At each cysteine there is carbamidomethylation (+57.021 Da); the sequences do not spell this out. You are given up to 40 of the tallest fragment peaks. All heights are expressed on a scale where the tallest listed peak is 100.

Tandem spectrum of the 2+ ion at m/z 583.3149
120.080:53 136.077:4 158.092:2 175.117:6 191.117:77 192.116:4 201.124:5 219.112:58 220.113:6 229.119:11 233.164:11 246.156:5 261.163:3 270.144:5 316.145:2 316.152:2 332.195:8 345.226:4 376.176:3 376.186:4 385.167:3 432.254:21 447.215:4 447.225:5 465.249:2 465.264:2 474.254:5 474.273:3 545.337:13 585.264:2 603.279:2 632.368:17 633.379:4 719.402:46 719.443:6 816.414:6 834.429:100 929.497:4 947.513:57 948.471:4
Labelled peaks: Imm-F at 120.080 | y1-NH3 at 158.092 | y1 at 175.117 | a2 at 191.117 | internal SI at 201.124 | b2 at 219.112 | b2 13C at 220.113 | internal ID at 229.119 | internal FI-CO at 233.164 | y2 at 246.156 | internal FI at 261.163 | internal IDS at 316.152 | b3 at 332.195 | y3 at 345.226 | internal FID at 376.186 | y4 at 432.254 | b4 at 447.225 | y9-H2O^2 at 465.249 | y9^2 at 474.254 | y5 at 545.337 | b6-H2O at 603.279 | y6 at 632.368 | y6 13C at 633.379 | y7 at 719.402 | y8-H2O at 816.414 | y8 at 834.429 | y9-H2O at 929.497 | y9 at 947.513
Best candidate: AFIDSSISVAR
ID confidence: 0.99
Modified residues: none
Monoisotopic mass: 1164.6139 Da
Bond coverage: 9 of 10
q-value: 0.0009
Order not fixed by the main ion series: A1-F2

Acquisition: The analysed material came from Vitis vinifera. Conditions of this sample: material: leaf apoplastic fluid; extract: apoplastic proteins, methanol/ammonium acetate precipitated, in-gel trypsin digest. Protease for the digest: trypsin. Acquisition was done on TripleTOF 6600.